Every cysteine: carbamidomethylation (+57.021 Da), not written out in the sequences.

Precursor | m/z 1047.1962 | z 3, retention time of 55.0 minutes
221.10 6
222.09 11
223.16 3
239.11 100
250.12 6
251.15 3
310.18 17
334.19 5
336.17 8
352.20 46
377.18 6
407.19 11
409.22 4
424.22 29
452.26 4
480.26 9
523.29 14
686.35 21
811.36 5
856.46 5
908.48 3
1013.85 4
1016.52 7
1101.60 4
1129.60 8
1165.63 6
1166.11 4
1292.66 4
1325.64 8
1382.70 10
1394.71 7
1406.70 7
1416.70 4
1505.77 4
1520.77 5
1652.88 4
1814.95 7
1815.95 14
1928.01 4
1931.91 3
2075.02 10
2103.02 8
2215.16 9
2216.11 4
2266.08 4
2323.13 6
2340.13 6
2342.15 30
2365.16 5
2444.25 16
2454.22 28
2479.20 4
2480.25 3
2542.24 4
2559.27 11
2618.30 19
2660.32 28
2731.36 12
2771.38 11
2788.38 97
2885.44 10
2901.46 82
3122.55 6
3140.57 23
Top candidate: THIGATDDNSSLIYLRPETAQGIYVNYK
Posterior probability: 99%
Modifications: none
Molecular formula: C139H215N37O46
Monoisotopic mass: 3138.5622 Da
Error: +1.5 ppm
Bonds covered: 15 of 27
From protein: Glycine--tRNA ligase (glyQS, A0A0B7GZ58)
Position in protein: 136-163
Measured neutral mass: 3138.567 Da
Matched peaks:
b2-H2O	221.10
int HI-CO	223.16
b2	239.11
int HI	251.15
y2	310.18
b3-H2O	334.19
b3	352.20
int YVN	377.18
y3-NH3	407.19
b4	409.22
y3	424.22
a5	452.26
b5	480.26
y4	523.29
y5	686.35
b8	811.36
y7	856.46
b13	1325.64
y12	1382.70
b26-H2O++	1406.70
y15	1814.95
y15 isotope	1815.95
y16	1928.01
b22-H2O	2323.13
y21	2444.25
b23	2454.22
y22-NH3	2542.24
y22	2559.27
y23	2660.32
y24	2731.36
y25-NH3	2771.38
y25	2788.38
y26	2901.46

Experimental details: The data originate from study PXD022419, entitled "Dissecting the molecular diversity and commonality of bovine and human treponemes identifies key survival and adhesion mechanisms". Conditions of this sample: organism: Treponema phagedenis; material: cell pellet. Cleaved with trypsin. Data were collected on Q Exactive.